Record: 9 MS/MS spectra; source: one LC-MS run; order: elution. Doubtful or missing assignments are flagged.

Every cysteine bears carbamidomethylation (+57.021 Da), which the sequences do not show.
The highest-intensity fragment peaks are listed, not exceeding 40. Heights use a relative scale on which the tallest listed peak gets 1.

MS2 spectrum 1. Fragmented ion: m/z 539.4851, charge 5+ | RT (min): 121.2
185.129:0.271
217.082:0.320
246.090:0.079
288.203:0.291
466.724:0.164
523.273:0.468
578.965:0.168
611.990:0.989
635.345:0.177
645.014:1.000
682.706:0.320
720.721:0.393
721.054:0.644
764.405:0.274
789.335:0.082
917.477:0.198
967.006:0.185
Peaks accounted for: b2+ = 185.129; internal TD = 217.082; internal MN = 246.090; y8++ = 466.724; y4+ = 523.273; y15+++ = 578.965; y16+++ = 611.990; y17+++ = 645.014; y18+++ = 682.706; y19+++ = 720.721; y19+++ 13C = 721.054; y20+++ = 764.405; y16++ = 917.477; y17++ = 967.006
Rank 1: ALTDMNIVVAERVPLHTGHNPHNR at M+2
Reliability: probable, 90%
Also possible: -
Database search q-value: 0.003
Neutral mass: 2692.389 Da (M+2 peak)
Stretches of unproven order: A1-L2, T3-D4, A10-H16, T17-N20, P21-R24

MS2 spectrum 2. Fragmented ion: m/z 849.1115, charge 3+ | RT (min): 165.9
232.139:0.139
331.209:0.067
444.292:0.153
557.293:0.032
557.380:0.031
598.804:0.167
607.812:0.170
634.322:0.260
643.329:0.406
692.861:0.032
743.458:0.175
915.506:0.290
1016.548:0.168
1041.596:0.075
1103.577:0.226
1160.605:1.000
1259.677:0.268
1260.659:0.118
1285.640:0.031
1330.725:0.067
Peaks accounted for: y2+ = 232.139; y3+ = 331.209; y4+ = 444.292; b10++ = 557.293; y5+ = 557.380; b11-H2O++ = 598.804; b11++ = 607.812; b12-H2O++ = 634.322; b12++ = 643.329; b13++ = 692.861; y6+ = 743.458; y8+ = 915.506; y9+ = 1016.548; y10+ = 1103.577; y11+ = 1160.605; y12+ = 1259.677; b12+ = 1285.640; y13+ = 1330.725
Rank 1: VGSLKNHTEFTAVGSTGDWILVGR at M+1
Reliability: secure, 99%
Also possible: -
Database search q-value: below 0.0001
Neutral mass: 2544.313 Da (M+1 peak)
Stretches of unproven order: V1-F10, G17-D18, G23-R24

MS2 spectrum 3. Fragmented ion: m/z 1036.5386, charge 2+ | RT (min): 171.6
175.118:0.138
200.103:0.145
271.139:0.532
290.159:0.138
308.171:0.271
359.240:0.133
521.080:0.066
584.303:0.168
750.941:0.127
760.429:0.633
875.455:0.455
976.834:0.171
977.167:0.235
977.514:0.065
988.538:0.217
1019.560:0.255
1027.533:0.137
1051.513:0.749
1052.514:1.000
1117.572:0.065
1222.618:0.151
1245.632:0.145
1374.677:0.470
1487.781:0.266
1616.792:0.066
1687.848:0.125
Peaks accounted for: y7+ = 875.455; y8+ = 988.538; p-NH3++ = 1027.533; y11+ = 1245.632; y12+ = 1374.677
Rank 1: DAIRQLEAEGLVTYEVHK at M+1
Reliability: uncertain, 45%
Also possible: DAIRQ(deam)LEAEGLVTYEVHK - outside chance, 35%
A deamidated peptide is hard to tell from a heavier isotope of the unmodified one.
Neutral mass: 2071.063 Da (M+1 peak)

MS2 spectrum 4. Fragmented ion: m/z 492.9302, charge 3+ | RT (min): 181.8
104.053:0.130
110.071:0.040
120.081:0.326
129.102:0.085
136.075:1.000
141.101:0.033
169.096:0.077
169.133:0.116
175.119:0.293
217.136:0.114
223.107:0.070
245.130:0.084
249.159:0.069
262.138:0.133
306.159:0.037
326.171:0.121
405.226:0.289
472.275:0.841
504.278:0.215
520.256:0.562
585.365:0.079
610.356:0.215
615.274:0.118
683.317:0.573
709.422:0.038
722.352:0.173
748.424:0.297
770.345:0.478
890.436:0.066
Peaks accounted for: y1-H2O+ = 129.102; immonium Y = 136.075; y2+ = 262.138; internal PLD = 326.171; y4+ = 472.275; internal NLLY = 504.278; y5+ = 585.365; b6+ = 615.274; y6+ = 748.424
Rank 1: DGQSNLLYLPLDK at M+1
Reliability: probable, 90%
Also possible: -
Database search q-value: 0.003
Neutral mass: 1475.769 Da (M+1 peak)
Stretches of unproven order: D1-L6, P10-L11, D12-K13

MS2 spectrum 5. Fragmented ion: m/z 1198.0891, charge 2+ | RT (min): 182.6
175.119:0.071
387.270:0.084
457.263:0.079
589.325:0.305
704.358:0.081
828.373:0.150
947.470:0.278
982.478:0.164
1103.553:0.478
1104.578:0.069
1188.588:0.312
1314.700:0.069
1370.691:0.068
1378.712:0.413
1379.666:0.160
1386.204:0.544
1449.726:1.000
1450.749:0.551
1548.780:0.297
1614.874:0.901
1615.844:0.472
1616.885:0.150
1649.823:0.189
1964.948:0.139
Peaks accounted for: y1+ = 175.119; y3+ = 387.270; y5+ = 589.325; y6+ = 704.358; b9-H2O+ = 828.373; y8+ = 947.470; y10+ = 1103.553; p-H2O++ = 1188.588; y12+ = 1378.712; y13+ = 1449.726; y14+ = 1548.780; y15+ = 1649.823; y18+ = 1964.948
Rank 1: SSAALDEATVAFQGVKDDSDVLR at M+1
Reliability: secure, 99%
Also possible: -
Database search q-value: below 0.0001
Neutral mass: 2394.164 Da (M+1 peak)
Stretches of unproven order: S1-L5, D6-A8, F12-Q13, G14-V15, K16-D17, S19-D20, V21-L22

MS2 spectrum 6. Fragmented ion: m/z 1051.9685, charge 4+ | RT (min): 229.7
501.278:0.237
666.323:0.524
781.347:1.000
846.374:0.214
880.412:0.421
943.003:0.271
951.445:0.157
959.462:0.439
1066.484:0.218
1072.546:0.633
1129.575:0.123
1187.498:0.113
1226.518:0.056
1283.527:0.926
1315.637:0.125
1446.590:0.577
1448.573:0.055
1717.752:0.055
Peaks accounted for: y6+ = 666.323; y7+ = 781.347; b9+ = 846.374; y8+ = 880.412; y9+ = 951.445; b10+ = 959.462; y10+ = 1066.484; b11+ = 1072.546; b12+ = 1129.575; y11+ = 1226.518; y12+ = 1283.527; b13+ = 1315.637; y13+ = 1446.590; y16+ = 1717.752
Rank 1: SKGGEQGAMLIGWSGDNGDPDNWLGTLYGCDAVDGNNFSK at M+2
Reliability: favoured, 65%
Also possible: SKGGEQGAMLIGWSGDN(deam)GDPDNWLGTLYGCDAVDGNNFSK at M+1 - outside chance, 20%
A deamidated peptide is hard to tell from a heavier isotope of the unmodified one.
Neutral mass: 4203.845 Da (M+2 peak)

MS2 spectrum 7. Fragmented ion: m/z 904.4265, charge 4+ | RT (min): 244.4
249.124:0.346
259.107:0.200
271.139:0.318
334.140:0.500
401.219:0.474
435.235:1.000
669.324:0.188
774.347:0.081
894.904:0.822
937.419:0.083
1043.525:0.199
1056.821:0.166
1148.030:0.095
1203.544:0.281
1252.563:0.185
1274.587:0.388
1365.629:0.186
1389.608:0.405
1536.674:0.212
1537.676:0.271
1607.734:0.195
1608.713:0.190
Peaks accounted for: a2+ = 249.124; b2-H2O+ = 259.107; b3+ = 334.140; y3+ = 435.235; y6+ = 774.347; y7+ = 937.419; y10+ = 1252.563; y11+ = 1365.629
Rank 1: EFGIEQGLMTTIHAYTNDQVLTDVYHSDPYR at M+1
Reliability: uncertain, 40%
Also possible: EFGIEQGLMTTIHAYTN(deam)DQVLTDVYHSDPYR - outside chance, 10%
A deamidated peptide is hard to tell from a heavier isotope of the unmodified one.
Neutral mass: 3613.677 Da (M+1 peak)

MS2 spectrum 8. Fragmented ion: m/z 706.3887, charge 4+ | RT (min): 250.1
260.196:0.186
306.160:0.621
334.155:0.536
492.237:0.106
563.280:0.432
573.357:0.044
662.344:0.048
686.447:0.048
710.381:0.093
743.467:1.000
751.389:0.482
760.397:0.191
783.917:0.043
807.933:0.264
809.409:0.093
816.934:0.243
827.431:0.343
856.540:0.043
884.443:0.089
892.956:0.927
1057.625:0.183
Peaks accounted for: y2+ = 260.196; y5+ = 573.357; y6+ = 686.447; y7+ = 743.467; b15-H2O++ = 751.389; b15++ = 760.397; b16-H2O++ = 807.933; b16++ = 816.934; y8+ = 856.540; y10+ = 1057.625
Rank 1: DLQEHGKLQGGVVGTLMSNLGLELALK at M+2
Reliability: probable, 90%
Also possible: -
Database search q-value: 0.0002
Neutral mass: 2821.526 Da (M+2 peak)
Stretches of unproven order: D1-T15, S18-N19, E23-A25, L26-K27

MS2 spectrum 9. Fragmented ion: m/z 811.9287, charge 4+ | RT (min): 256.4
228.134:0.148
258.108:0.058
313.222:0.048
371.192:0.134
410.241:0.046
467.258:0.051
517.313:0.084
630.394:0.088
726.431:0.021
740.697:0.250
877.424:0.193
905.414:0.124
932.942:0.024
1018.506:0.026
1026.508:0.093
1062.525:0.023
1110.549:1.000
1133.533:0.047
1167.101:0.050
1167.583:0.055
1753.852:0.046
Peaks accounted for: b3+ = 228.134; internal EQ = 258.108; internal LEQ = 371.192; b5-H2O+ = 410.241; internal PAGLQ = 467.258; y21+++ = 740.697; y16++ = 877.424; y9+ = 905.414; y17-NH3++ = 932.942; y10+ = 1018.506; y19++ = 1026.508; y21++ = 1110.549; y11+ = 1133.533; y22++ = 1167.101; y16+ = 1753.852
Rank 1: AVGLSLLEQLPAGLQPSHWLDLGSGTGHFSR at M+1
Reliability: probable, 90%
Also possible: -
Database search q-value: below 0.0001
Neutral mass: 3243.686 Da (M+1 peak)
Stretches of unproven order: A1-G3, L4-Q9, P11-A12, G13-Q15, P16-L20, G23-R31

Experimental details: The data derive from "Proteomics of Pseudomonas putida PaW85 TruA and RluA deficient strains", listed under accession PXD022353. Derived from Pseudomonas putida KT2440. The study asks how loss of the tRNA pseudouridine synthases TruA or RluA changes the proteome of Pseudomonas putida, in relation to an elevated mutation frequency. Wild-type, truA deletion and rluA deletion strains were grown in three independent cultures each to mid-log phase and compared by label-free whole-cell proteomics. Protein cleavage by trypsin. Mass spectrometer: LTQ Orbitrap XL.